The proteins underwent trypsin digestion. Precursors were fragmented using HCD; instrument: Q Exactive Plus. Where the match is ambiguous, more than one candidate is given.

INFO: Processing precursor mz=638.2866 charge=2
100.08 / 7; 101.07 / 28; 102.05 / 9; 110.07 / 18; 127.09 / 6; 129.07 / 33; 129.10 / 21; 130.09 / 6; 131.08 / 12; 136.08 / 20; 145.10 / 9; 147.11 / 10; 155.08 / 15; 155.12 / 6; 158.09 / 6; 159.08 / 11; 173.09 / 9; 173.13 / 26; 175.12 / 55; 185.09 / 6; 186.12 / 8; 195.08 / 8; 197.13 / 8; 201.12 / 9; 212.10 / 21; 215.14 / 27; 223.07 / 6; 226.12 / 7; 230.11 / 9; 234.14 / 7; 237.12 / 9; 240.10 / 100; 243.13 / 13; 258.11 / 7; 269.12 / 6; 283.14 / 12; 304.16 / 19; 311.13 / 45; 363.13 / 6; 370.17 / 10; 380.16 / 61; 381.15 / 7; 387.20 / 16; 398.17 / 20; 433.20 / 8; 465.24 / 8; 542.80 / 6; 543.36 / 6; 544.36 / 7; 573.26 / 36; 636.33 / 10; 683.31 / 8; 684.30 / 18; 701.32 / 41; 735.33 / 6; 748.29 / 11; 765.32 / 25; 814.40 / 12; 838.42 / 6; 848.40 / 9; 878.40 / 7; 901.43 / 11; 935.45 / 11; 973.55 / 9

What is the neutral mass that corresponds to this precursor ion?
Using (m/z − 1.00728) × 2, the mass is 1274.559 Da.

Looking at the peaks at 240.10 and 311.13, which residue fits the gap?
Here the gap is 71.03, a match for alanine (A) with its residue mass of 71.04.

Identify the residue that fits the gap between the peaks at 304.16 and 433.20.
They sit 129.04 apart, and that matches glutamate (E) (residue mass 129.04).

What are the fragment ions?
175.12 y1 +R | 304.16 y2 +E | 433.20 y3 +E | 765.32 y6 +QGM(ox) | 878.40 y7 +I | 240.10 b2 +(pyro)-QQ | 311.13 b3 +A | 398.17 b4 +S | 158.09 y1-NH3 | 573.26 y5-CH4SO | 701.32 y6-CH4SO | 748.29 y6-NH3 | 814.40 y7-CH4SO | 223.07 b2-NH3 | 380.16 b4-H2O | 212.10 a2 | 283.14 a3 | 370.17 a4 | 101.07 imm(Q) | 102.05 imm(E)

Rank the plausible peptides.
(pyro)-QQASIQGM(ox)EER
Chance of being right: 0.99